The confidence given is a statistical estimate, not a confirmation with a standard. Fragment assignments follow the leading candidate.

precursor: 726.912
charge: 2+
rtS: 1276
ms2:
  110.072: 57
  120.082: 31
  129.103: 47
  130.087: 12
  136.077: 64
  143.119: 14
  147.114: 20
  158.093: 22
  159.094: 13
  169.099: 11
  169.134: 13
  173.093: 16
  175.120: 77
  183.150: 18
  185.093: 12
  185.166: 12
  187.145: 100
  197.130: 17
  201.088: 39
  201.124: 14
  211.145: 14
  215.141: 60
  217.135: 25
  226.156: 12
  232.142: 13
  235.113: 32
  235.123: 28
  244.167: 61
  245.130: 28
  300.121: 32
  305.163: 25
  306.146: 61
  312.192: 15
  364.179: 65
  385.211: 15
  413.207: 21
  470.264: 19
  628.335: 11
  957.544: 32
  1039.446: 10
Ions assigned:
147.114 → y1+
244.167 → y2+
470.264 → y4+
628.335 → y6+
215.141 → b2+
129.103 → y1-H2O+
130.087 → y1-NH3+
226.156 → y2-H2O+
197.130 → b2-H2O+
187.145 → a2+
300.121 → int. PSD
413.207 → int. PSDL
Likeliest peptide: TIVPSDLVSAPEPK
Confidence: good
PTMs: none
Elemental formula: C65H109N15O22
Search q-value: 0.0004
Source protein: Malectin-A (CSKR_107044, A0A8T1MHX7)
Residues: 197-210
Organism: Clonorchis sinensis

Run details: Species in the dataset: Rattus norvegicus and Clonorchis sinensis. Sample conditions: time: adult stage. Protein digestion was performed with trypsin. Note that the instrument was LTQ Orbitrap Elite.